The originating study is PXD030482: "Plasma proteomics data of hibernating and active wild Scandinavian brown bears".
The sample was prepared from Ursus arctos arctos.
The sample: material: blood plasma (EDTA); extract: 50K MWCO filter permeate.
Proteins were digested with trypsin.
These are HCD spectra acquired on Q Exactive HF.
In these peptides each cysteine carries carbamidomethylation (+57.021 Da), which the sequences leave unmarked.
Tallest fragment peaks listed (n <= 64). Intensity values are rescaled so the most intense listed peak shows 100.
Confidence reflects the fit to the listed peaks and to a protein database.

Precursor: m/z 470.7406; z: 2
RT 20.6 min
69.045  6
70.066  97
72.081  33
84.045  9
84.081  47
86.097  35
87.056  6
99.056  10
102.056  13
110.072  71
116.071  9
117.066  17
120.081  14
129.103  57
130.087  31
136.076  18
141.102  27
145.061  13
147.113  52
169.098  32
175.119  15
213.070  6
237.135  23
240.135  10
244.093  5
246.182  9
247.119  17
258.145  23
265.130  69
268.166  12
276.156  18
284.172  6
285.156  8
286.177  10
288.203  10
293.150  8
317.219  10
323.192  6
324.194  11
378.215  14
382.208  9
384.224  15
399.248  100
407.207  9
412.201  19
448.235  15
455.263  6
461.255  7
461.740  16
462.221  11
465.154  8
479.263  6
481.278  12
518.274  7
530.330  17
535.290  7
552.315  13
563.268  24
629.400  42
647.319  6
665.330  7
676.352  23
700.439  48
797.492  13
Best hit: (fo)-VHLTGEEK (90%)
PTMs: formylation on the N-terminus
Mass error: +0.5 ppm
Intensity explained: 48%
Peak assignments: 72.08 = imm. V | 84.05 = imm. E-H2O | 84.08 = imm. K-NH3 | 86.10 = imm. L/I | 102.06 = imm. E | 110.07 = imm. H | 129.10 = y1-H2O+ | 130.09 = y1-NH3+ | 147.11 = y1+ | 237.14 = a2+ | 240.14 = b4++ | 247.12 = b2-H2O+ | 258.15 = y2-H2O+ | 265.13 = b2+ | 276.16 = y2+ | 378.22 = b3+ | 407.21 = y7++ | 461.26 = b4-H2O+ | 461.74 = precursor-H2O++ | 462.22 = y4+ | 479.26 = b4+ | 518.27 = b5-H2O+ | 563.27 = y5+ | 647.32 = b6-H2O+ | 665.33 = b6+ | 676.35 = y6+